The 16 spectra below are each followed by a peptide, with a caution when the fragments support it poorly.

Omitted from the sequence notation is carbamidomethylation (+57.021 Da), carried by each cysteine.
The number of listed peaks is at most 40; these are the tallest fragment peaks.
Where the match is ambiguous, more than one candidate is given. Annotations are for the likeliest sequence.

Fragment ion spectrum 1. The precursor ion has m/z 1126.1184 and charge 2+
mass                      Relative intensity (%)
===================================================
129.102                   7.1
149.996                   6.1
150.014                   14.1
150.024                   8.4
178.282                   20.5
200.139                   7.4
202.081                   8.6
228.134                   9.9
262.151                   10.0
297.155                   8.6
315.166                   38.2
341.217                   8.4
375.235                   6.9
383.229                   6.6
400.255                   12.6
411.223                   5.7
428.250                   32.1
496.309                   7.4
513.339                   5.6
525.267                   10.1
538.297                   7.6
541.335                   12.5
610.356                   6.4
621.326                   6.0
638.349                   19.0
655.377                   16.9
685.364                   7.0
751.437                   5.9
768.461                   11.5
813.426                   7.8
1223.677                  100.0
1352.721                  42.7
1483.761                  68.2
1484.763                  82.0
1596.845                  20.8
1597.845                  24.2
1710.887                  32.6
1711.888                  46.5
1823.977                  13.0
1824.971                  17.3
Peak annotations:
ion	m/z
int NL-CO	200.139
int SN	202.081
int NL	228.134
y2+	262.151
b3-H2O+	297.155
b3+	315.166
int NLL	341.217
y3+	375.235
a4+	400.255
b4-NH3+	411.223
b4+	428.250
a5+	513.339
y4+	538.297
b5+	541.335
b6-NH3+	638.349
b6+	655.377
y5+	685.364
b7-NH3+	751.437
b7+	768.461
y6+	813.426
y10+	1223.677
y11+	1352.721
y12+	1483.761
y12+ isotope	1484.763
y13+	1596.845
y13+ isotope	1597.845
y14+	1710.887
y14+ isotope	1711.888
y15+	1823.977
y15+ isotope	1824.971
Shortlist:
  ISNLLNIMEPSLLQFYISR (probable)
Formula: C103H167N25O29S | Neutral mass: 2250.222 Da | Residues whose order the peaks leave open: I1-N3, P10-L13, S18-R19

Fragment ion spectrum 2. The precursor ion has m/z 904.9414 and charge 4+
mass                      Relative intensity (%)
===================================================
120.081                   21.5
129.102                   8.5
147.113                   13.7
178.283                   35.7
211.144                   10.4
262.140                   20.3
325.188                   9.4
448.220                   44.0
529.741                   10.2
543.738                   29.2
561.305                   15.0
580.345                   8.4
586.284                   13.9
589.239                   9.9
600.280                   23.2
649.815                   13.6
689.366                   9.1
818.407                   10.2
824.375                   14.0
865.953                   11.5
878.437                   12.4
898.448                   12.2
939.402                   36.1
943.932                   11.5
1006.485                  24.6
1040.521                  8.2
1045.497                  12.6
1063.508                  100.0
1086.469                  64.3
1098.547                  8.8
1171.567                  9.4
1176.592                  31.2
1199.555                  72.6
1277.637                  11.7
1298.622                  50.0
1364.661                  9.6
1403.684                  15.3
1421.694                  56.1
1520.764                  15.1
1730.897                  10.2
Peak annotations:
ion	m/z
imm F	120.081
y1-H2O+	129.102
y1+	147.113
int PL	211.144
y2+	262.140
int NPL	325.188
y3+	448.220
b10++	543.738
y4+	561.305
b11++	600.280
b12++	649.815
y5+	689.366
y6+	818.407
b8+	824.375
y16++	865.953
b9+	939.402
b18++	943.932
y8+	1006.485
y9-H2O+	1045.497
y9+	1063.508
b10+	1086.469
a11+	1171.567
y10+	1176.592
b11+	1199.555
y11+	1277.637
b12+	1298.622
y12+	1364.661
y13-H2O+	1403.684
y13+	1421.694
y14+	1520.764
y16+	1730.897
Shortlist:
  ALEHCGGVDFLVCSAGVNPLVGSTLGTSEQIWDK (confident)
Formula: C157H246N42O52S2 | Neutral mass: 3615.736 Da | Residues whose order the peaks leave open: A1-V8, C13-N18, P19-L20, T27-S28

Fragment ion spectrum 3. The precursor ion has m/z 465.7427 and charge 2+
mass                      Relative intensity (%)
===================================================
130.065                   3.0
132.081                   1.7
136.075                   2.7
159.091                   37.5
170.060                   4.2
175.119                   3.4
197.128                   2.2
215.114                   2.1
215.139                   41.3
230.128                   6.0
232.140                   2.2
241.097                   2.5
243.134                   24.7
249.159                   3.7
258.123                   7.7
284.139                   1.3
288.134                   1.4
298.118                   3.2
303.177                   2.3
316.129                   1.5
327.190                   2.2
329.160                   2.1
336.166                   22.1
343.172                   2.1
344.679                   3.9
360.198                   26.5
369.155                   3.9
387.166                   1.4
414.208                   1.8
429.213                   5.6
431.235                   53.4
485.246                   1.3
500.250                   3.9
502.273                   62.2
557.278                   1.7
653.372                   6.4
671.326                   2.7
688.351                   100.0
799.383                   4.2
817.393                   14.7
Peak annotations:
ion	m/z
imm W	159.091
y1+	175.119
y2-NH3+	215.114
a2+	215.139
int WA-CO	230.128
y2+	232.140
b2+	243.134
int WA	258.123
int EW-CO	288.134
int EW-H2O	298.118
y3+	303.177
int EW	316.129
int WAA	329.160
y7-NH3++	336.166
y4-NH3+	343.172
y7++	344.679
y4+	360.198
int EWA-H2O	369.155
int EWA	387.166
y5-NH3+	414.208
b3+	429.213
y5+	431.235
y6-NH3+	485.246
b4+	500.250
y6+	502.273
y7-NH3+	671.326
y7+	688.351
y8-H2O+	799.383
y8+	817.393
Shortlist:
  LEWAAGAGR (confident)
Formula: C41H63N13O12 | Neutral mass: 929.471 Da | Residues whose order the peaks leave open: none

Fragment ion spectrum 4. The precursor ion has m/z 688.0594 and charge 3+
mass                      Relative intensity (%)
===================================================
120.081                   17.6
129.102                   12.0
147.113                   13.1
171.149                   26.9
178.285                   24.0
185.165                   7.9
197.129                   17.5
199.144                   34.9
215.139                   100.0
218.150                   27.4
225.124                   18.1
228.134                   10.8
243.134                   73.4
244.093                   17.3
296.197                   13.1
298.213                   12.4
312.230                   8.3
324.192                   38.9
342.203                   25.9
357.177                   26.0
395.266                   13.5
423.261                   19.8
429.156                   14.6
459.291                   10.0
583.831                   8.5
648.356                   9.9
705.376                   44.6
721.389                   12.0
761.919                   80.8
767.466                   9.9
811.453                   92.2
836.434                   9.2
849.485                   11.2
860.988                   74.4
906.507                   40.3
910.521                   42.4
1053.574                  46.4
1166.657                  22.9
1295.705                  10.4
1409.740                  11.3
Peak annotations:
ion	m/z
imm F	120.081
y1-H2O+	129.102
y1+	147.113
int VV-CO	171.149
int VV	199.144
a2+	215.139
y2+	218.150
b2-H2O+	225.124
int LN	228.134
b2+	243.134
int NE	244.093
int VVV	298.213
int LVV	312.230
b3-H2O+	324.192
b3+	342.203
int LNE	357.177
b4-H2O+	423.261
y4+	459.291
y10++	583.831
y11++	648.356
y12++	705.376
y6+	721.389
y13++	761.919
b7+	767.466
y14++	811.453
y7+	849.485
y15++	860.988
y8+	906.507
y16++	910.521
y9+	1053.574
y10+	1166.657
y11+	1295.705
y12+	1409.740
Shortlist:
  ELVVVLNELFGKFDQIAK (confident)
Formula: C97H156N22O27 | Neutral mass: 2061.156 Da | Residues whose order the peaks leave open: E1-L2, F13-D14, Q15-I16

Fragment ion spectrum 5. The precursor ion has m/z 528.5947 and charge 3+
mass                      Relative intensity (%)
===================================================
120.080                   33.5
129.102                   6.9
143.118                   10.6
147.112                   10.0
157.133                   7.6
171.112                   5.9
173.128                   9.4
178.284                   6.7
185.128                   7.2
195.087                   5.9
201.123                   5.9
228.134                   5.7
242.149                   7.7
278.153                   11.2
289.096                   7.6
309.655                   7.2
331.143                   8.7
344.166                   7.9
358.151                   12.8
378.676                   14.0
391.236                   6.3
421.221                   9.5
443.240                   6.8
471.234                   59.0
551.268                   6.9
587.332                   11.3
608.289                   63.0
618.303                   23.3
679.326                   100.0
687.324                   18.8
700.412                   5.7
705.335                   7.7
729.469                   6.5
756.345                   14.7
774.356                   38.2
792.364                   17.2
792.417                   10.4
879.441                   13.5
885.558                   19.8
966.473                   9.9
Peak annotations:
ion	m/z
imm F	120.080
y1-H2O+	129.102
y1+	147.112
int LA-CO	157.133
int SL-CO	173.128
int LA	185.128
b2+	195.087
int SL	201.123
int LAG	242.149
y2+	278.153
int AGC	289.096
b5++	309.655
int GCL	331.143
b6-H2O++	344.166
b3+	358.151
y3+	391.236
a4+	443.240
b4+	471.234
y4+	551.268
y5+	608.289
b5+	618.303
y6+	679.326
b6-H2O+	687.324
b6+	705.335
b7-H2O+	774.356
b7+	792.364
y7+	792.417
y8+	879.441
y9+	966.473
Shortlist:
  HGYIFSSLAGCLMK (confident)
Formula: C71H110N18O19S2 | Neutral mass: 1582.762 Da | Residues whose order the peaks leave open: H1-G2

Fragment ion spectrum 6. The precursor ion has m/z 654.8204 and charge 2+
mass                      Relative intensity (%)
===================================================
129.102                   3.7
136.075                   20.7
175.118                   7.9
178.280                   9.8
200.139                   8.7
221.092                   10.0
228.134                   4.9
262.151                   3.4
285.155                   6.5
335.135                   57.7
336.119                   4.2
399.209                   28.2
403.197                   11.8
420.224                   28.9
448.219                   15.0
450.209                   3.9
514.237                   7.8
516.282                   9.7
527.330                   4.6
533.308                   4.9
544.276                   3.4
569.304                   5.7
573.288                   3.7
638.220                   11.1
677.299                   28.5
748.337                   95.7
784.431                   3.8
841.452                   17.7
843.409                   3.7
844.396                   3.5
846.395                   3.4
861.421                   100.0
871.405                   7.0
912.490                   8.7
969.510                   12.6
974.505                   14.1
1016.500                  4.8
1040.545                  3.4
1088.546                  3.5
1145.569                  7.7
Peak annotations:
ion	m/z
imm Y	136.075
y1+	175.118
int NI-CO	200.139
b2+	221.092
int NI	228.134
y2+	262.151
int GNI	285.155
b3+	335.135
y3+	399.209
a4+	420.224
b4+	448.219
y4+	514.237
b5-NH3+	544.276
y10++	573.288
y5+	677.299
y6+	748.337
y7-H2O+	843.409
y7-NH3+	844.396
y7+	861.421
y8+	974.505
y9+	1088.546
y10+	1145.569
Shortlist:
  YGNIIAYDHSR (confident)
Formula: C58H85N17O18 | Neutral mass: 1307.626 Da | Residues whose order the peaks leave open: none

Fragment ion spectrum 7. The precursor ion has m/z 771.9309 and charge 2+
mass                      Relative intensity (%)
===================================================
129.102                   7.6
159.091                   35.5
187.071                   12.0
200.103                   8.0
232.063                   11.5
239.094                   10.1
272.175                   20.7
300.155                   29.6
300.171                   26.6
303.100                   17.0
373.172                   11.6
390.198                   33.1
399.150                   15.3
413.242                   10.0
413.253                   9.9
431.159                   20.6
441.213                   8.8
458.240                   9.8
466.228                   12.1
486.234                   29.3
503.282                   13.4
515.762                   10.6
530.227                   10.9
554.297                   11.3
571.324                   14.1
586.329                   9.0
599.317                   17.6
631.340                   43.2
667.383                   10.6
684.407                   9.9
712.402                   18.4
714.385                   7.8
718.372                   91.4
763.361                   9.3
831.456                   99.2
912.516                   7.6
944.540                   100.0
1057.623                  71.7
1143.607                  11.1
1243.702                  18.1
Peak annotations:
ion	m/z
y1-H2O+	129.102
imm W	159.091
b2+	187.071
int LW-CO	272.175
b3+	300.155
int LW	300.171
y3-NH3+	373.172
y3+	390.198
int LWL	413.253
a4+	458.240
b4+	486.234
y4+	503.282
a5+	571.324
b5+	599.317
y6+	631.340
a6+	684.407
b6+	712.402
y7+	718.372
y8+	831.456
b8+	912.516
y9+	944.540
y10+	1057.623
y11+	1243.702
Shortlist:
  GELWLLLSGAINEK (confident)
Formula: C71H115N17O21 | Neutral mass: 1541.847 Da | Residues whose order the peaks leave open: G1-E2, G9-A10, N12-K14

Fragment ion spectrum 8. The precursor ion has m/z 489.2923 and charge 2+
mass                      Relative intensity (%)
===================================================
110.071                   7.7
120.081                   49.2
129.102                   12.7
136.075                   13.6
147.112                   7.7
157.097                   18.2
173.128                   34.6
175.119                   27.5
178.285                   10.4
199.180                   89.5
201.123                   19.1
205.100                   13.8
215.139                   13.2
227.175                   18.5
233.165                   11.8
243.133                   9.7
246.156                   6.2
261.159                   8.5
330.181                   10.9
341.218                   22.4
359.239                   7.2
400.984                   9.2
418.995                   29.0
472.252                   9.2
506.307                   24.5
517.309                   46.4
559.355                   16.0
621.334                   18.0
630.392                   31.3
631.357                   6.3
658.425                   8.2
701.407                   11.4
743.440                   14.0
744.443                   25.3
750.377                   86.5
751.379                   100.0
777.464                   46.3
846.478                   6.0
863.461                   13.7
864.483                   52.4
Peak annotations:
ion	m/z
imm F	120.081
a2+	173.128
y1+	175.119
b2+	201.123
b3-H2O+	330.181
y4+	517.309
y5+	630.392
y6+	777.464
y7-H2O+	846.478
Shortlist:
  LSFLTQLR (confident)
Formula: C45H76N12O12 | Neutral mass: 976.570 Da | Residues whose order the peaks leave open: L1-S2, T5-L7

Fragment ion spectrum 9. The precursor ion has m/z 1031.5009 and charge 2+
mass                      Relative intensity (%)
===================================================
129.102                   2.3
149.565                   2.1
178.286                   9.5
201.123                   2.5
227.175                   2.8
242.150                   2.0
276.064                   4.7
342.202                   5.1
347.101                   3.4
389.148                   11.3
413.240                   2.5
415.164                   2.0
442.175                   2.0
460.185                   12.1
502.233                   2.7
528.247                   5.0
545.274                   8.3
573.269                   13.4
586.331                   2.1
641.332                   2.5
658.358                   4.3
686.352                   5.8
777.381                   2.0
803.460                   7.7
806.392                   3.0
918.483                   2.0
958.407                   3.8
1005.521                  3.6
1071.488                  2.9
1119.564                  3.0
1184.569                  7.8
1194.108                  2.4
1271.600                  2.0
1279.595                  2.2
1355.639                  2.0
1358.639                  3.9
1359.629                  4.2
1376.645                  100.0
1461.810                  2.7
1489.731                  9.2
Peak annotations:
ion	m/z
int LS	201.123
int LL	227.175
int CD	276.064
int DLL	342.202
int ACD	347.101
int CDL	389.148
b4-H2O+	442.175
b4+	460.185
int CDLL	502.233
a5+	545.274
b5+	573.269
a6+	658.358
b6+	686.352
y7+	803.460
y8+	918.483
y9+	1005.521
y10+	1119.564
y11+	1279.595
y12-H2O+	1358.639
y12-NH3+	1359.629
y12+	1376.645
y13+	1489.731
Shortlist:
  LACDLLPCNSDLRDLLSS (probable)
Formula: C85H144N24O31S2 | Neutral mass: 2060.987 Da | Residues whose order the peaks leave open: L1-D4, L12-S18

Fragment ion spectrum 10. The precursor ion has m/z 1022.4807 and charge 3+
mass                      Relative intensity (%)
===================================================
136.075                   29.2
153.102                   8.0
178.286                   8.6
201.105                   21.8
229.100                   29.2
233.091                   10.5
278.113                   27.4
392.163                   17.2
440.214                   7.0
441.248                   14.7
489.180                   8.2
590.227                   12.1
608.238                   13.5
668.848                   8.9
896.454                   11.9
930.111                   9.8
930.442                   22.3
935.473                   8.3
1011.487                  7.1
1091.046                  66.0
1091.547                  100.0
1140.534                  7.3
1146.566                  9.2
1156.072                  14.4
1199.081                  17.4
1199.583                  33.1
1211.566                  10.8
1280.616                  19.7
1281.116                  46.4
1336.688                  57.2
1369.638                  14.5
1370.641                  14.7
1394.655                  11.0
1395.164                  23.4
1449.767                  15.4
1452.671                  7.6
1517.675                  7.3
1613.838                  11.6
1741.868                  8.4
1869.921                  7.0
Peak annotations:
ion	m/z
imm Y	136.075
b2+	278.113
int PMY	392.163
int PVDQ	440.214
y3+	441.248
b4-NH3+	489.180
int PMYSE	608.238
y11++	668.848
y23+++	930.111
y23+++ isotope	930.442
y15++	935.473
y18++	1091.046
y18++ isotope	1091.547
y19-H2O++	1146.566
y20++	1199.081
y20++ isotope	1199.583
y21++	1280.616
y21++ isotope	1281.116
y11+	1336.688
y23++	1394.655
y23++ isotope	1395.164
y12+	1449.767
y14+	1741.868
y15+	1869.921
Shortlist:
  YNPMYSEPVDQEYLPEELRGVDFFK (probable)
Formula: C141H201N31O44S | Neutral mass: 3064.420 Da | Residues whose order the peaks leave open: Y1-N2, P3-M4, S6-E7, P8-D10, E12-Y13, P15-D22, F23-K25

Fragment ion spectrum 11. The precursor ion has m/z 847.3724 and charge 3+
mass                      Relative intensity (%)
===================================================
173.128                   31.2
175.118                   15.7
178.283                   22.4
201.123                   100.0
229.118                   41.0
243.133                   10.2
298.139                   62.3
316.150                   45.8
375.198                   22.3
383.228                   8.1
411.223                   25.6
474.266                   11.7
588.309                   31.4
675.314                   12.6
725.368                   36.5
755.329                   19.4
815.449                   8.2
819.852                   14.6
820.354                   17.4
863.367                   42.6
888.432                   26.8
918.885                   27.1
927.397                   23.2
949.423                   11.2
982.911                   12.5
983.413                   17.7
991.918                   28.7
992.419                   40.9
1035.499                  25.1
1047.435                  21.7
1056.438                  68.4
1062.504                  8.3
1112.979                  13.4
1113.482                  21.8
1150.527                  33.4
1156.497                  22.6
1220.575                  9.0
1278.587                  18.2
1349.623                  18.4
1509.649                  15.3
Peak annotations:
ion	m/z
y1+	175.118
a2+	201.123
b2+	229.118
int IE	243.133
b3-H2O+	298.139
b3+	316.150
y3+	375.198
b4-H2O+	411.223
y4+	474.266
y5+	588.309
y11++	675.314
y6+	725.368
y12++	755.329
y13++	819.852
y13++ isotope	820.354
y14++	863.367
y7+	888.432
y15-NH3++	918.885
y15++	927.397
y16-H2O++	982.911
y16-NH3++	983.413
y16++	991.918
y16++ isotope	992.419
y8+	1035.499
y17-H2O++	1047.435
y17++	1056.438
y18++	1112.979
y18++ isotope	1113.482
y9+	1150.527
y19++	1156.497
y10+	1278.587
y11+	1349.623
y12+	1509.649
Shortlist:
  DLSIEEQSECAQDFYHNVAER (confident)
Formula: C106H158N30O41S | Neutral mass: 2539.095 Da | Residues whose order the peaks leave open: D1-L2, A19-E20

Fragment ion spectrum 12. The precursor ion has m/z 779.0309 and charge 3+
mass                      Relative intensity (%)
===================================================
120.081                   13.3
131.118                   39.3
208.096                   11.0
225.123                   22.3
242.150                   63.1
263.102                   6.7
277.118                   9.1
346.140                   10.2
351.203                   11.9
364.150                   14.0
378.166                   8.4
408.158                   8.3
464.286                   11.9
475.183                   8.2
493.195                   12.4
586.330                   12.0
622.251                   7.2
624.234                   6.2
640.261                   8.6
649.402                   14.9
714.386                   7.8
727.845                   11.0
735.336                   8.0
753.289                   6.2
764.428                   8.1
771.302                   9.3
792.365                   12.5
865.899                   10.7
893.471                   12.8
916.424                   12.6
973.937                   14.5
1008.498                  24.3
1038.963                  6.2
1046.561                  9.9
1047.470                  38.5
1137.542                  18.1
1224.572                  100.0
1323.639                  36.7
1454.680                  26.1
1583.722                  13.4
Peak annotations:
ion	m/z
imm F	120.081
b2-NH3+	225.123
b2+	242.150
int FD	263.102
int FE	277.118
int FDT-H2O	346.140
y3+	351.203
int FDT	364.150
int TFE	378.166
int FEM	408.158
y4+	464.286
int DTFE	493.195
y6+	649.402
y13++	727.845
b6-NH3+	735.336
y7+	764.428
y14++	792.365
y15++	865.899
y8+	893.471
y16++	916.424
y17++	973.937
y9+	1008.498
y18-NH3++	1038.963
y18++	1047.470
y10+	1137.542
y11+	1224.572
y12+	1323.639
y13+	1454.680
y14+	1583.722
Shortlist:
  LQFDTFEMVSEDEDGKLGFK (confident)
Formula: C104H155N23O36S | Neutral mass: 2334.071 Da | Residues whose order the peaks leave open: L1-Q2, G15-K16, G18-K20

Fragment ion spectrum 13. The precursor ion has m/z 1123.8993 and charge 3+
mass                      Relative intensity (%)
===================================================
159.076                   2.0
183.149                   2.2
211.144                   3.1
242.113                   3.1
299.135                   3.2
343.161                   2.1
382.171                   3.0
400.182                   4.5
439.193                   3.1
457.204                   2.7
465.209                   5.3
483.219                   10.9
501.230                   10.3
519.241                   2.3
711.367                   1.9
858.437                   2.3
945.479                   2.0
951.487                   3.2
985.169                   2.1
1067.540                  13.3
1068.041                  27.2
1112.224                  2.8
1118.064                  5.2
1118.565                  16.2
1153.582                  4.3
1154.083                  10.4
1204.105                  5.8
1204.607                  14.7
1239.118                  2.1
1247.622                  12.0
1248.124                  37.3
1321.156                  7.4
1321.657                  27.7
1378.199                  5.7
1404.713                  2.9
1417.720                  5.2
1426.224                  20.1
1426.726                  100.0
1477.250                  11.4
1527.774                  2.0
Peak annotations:
ion	m/z
b2+	159.076
b3-H2O+	242.113
b4-H2O+	299.135
b5-H2O+	400.182
b6-H2O+	501.230
b6+	519.241
b8-H2O+	711.367
y20++	1067.540
y20++ isotope	1068.041
y21++	1118.064
y22++	1153.582
y22++ isotope	1154.083
y23++	1204.105
y23++ isotope	1204.607
y24-NH3++	1239.118
y24++	1247.622
y25++	1321.156
y27-NH3++	1417.720
y27++	1426.224
Shortlist:
  TGTGTTPLFSTATPGYTMASGSVYSPPTRPLPR (probable)
Formula: C149H233N39O48S | Neutral mass: 3368.676 Da | Residues whose order the peaks leave open: T1-G2, T3-T6, P7-L8, P14-R33

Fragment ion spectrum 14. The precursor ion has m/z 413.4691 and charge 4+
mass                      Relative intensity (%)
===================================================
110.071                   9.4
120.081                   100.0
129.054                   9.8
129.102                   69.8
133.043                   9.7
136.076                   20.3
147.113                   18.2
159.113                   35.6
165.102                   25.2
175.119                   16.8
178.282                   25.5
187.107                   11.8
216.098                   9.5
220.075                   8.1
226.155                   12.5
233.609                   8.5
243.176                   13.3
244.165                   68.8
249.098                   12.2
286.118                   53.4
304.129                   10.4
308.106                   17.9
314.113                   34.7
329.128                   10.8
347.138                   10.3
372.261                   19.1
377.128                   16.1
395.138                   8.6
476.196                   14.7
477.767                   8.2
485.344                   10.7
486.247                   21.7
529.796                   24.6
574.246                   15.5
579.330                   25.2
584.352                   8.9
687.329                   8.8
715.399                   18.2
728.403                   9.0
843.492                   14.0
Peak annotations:
ion	m/z
imm F	120.081
y1-H2O+	129.102
imm C(cam)	133.043
y1+	147.113
int SV-CO	159.113
int SV	187.107
int SQ	216.098
y2-H2O+	226.155
y4++	243.176
y2+	244.165
b2+	308.106
int CSV-H2O	329.128
int CSV	347.138
y3+	372.261
b3-H2O+	377.128
b3+	395.138
b4-H2O+	476.196
y8-NH3++	477.767
y4+	485.344
y9++	529.796
y10++	579.330
y6+	715.399
y7+	843.492
Shortlist:
  FCSVVSQKDDIKPK (confident)
Formula: C72H119N19O23S | Neutral mass: 1649.847 Da | Residues whose order the peaks leave open: F1-C2, S6-Q7

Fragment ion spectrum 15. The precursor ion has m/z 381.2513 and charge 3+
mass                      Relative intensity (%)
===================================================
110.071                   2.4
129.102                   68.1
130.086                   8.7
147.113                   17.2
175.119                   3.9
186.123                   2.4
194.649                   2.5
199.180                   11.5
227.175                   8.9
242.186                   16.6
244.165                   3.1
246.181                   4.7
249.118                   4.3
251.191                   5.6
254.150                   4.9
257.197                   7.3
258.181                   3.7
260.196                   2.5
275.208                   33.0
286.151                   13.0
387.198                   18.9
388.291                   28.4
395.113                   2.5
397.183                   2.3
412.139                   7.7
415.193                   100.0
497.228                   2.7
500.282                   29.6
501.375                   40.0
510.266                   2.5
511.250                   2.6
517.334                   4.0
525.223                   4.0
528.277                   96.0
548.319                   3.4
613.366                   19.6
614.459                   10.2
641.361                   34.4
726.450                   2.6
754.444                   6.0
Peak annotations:
ion	m/z
y1-H2O+	129.102
y1-NH3+	130.086
y1+	147.113
y3++	194.649
int LL-CO	199.180
int LL	227.175
int LK	242.186
y4++	251.191
y2-H2O+	257.197
y2-NH3+	258.181
y2+	275.208
b2+	286.151
a3+	387.198
y3+	388.291
b3-H2O+	397.183
b3+	415.193
a4+	500.282
y4+	501.375
b4-H2O+	510.266
b4-NH3+	511.250
b4+	528.277
a5+	613.366
y5+	614.459
b5+	641.361
a6+	726.450
b6+	754.444
Shortlist:
  REELLLLKK (probable)
Formula: C52H96N14O14 | Neutral mass: 1140.732 Da | Residues whose order the peaks leave open: R1-E2

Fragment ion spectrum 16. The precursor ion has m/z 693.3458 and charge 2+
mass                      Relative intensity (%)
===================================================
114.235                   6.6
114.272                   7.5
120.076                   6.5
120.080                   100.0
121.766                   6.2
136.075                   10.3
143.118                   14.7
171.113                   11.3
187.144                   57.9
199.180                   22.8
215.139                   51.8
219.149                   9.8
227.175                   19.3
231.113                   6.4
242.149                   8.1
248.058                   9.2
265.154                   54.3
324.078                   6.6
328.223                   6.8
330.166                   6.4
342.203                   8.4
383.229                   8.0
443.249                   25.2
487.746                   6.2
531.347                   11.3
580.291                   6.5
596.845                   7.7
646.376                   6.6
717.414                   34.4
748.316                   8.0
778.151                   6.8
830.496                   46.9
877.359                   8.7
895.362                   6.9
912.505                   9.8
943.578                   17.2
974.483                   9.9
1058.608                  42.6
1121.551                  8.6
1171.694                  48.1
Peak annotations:
ion	m/z
imm F	120.080
a2+	199.180
b2+	227.175
y2+	265.154
b4-H2O+	383.229
b9-H2O+	974.483
b10+	1121.551
Shortlist:
  LISSVEDFTEFV (possible)
Neutral mass: 1384.677 Da

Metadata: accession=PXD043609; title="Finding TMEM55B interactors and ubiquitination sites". The sample material stems from Homo sapiens. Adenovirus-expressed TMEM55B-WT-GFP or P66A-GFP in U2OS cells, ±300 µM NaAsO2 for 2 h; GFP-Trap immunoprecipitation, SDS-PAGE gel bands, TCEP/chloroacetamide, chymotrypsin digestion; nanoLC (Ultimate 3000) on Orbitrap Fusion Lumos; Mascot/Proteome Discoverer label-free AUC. MS2 spectra: HCD, acquired on Orbitrap Fusion Lumos.